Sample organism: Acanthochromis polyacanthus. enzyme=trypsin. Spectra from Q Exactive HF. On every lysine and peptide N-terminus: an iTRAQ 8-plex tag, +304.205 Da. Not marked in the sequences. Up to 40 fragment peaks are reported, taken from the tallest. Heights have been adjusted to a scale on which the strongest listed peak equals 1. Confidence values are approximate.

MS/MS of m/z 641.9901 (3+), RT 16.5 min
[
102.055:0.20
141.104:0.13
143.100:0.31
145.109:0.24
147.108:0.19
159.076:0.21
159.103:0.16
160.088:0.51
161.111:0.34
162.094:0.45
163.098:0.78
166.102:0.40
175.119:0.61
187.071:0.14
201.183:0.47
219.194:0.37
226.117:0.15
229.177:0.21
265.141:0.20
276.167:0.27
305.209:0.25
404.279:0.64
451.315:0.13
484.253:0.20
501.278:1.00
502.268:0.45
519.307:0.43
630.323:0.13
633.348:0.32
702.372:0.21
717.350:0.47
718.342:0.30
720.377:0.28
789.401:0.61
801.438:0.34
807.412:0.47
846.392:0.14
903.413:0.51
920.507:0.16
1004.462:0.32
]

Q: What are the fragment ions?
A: 175.119 = y1 +R | 276.167 = y2 +T | 501.278 = y4 +PQ | 630.323 = y5 +E | 717.350 = y6 +S | 846.392 = y7 +E | 903.413 = y8 +G | 1004.462 = y9 +T | 404.279 = b1 +V | 519.307 = b2 +D | 633.348 = b3 +N | 720.377 = b4 +S | 807.412 = b5 +S | 920.507 = b6 +L | 484.253 = y4-NH3 | 702.372 = b4-H2O | 789.401 = b5-H2O | 159.076 = int. TG | 187.071 = int. GE | 226.117 = int. PQ | 102.055 = imm. E | 305.209 = tag ion

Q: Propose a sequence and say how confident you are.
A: VDNSSLTGESEPQTR
Probability: 99%
Lower-ranked matches: none in contention

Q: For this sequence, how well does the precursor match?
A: Calculation gives m/z 641.9902, hence an error of -0.2 ppm.

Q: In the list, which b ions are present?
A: b1, b2, b3, b4, b5 and b6.

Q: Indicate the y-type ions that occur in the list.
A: y1, y2, y4, y5, y6, y7, y8 and y9.

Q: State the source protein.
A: Sodium/potassium-transporting ATPase subunit alpha (A0A3Q1F6B1), residues 213 to 227; the same sequence is also encoded elsewhere (other genes: 7).